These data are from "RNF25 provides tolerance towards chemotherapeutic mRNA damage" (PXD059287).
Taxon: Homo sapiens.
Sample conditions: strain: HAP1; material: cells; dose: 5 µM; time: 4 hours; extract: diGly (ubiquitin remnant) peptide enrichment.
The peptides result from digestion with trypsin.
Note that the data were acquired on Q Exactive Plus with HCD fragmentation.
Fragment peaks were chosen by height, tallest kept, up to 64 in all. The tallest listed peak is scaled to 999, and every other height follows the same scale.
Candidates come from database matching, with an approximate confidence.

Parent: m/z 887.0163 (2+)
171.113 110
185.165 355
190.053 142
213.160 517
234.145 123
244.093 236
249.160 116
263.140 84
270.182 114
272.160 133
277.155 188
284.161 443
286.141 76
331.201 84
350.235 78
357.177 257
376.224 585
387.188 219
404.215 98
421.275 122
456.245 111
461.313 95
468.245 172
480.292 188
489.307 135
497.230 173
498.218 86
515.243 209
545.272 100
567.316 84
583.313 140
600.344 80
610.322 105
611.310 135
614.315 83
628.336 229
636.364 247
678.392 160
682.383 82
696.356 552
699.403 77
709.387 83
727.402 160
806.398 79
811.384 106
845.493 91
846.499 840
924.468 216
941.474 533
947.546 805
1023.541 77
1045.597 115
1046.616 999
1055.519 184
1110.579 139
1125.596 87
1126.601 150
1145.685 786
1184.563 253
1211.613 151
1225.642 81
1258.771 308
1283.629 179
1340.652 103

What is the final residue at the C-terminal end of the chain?
Lysine (K)

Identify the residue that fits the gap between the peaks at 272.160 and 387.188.
Observed 115.028, residue mass 115.027, matched to aspartate (D).

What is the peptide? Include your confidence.
TGIDQLVVTPISQAQAK[Label:2H(4)]
P(correct): 90%

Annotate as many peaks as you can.
  171.113 GI internal
  185.165 LV-CO internal
  213.160 LV internal
  244.093 DQ internal
  272.160 b3
  286.141 GID internal
  350.235 y3
  357.177 IDQ internal
  387.188 b4
  421.275 y4
  456.245 DQLV internal
  497.230 b5-H2O
  498.218 b5-NH3
  515.243 b5
  610.322 b6-H2O
  611.310 b6-NH3
  628.336 b6
  636.364 y6
  699.403 a7
  709.387 b7-H2O
  727.402 b7
  846.499 y8
  947.546 y9
  1046.616 y10
  1145.685 y11
  1258.771 y12

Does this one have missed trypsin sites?
No, none.

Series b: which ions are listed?
b3, b4, b5, b6 and b7.